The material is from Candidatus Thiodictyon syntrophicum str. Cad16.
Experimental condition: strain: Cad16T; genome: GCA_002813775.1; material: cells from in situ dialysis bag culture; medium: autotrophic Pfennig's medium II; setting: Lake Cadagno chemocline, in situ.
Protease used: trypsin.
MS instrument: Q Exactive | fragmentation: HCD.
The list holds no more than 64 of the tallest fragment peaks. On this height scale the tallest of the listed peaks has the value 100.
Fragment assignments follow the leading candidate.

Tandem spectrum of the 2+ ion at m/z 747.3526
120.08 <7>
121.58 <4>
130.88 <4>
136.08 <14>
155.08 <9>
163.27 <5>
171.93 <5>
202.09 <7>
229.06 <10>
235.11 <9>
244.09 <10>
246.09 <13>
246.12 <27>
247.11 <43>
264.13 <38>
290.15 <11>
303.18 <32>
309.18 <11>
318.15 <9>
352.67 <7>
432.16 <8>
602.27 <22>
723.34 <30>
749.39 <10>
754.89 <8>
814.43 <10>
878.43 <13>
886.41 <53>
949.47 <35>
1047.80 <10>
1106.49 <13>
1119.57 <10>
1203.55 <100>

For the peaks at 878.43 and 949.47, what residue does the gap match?
Gap 71.04: alanine (A), residue mass 71.04.

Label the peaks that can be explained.
  229.06 b2-NH3+
  246.09 b2+
  432.16 b4+
  749.39 y6+
  814.43 y7-CH4SO+
  878.43 y7+
  949.47 y8+
  1119.57 y10+

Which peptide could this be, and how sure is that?
MNEGLAEIQDM(+15.99)VK (confident)
Looks chimeric with: QYPGYYFTGDGAR, 2+, precursor 747.83. Ions: y3+ 303.18, y7+ 723.34, y8+ 886.41, y10+ 1106.49, y11+ 1203.55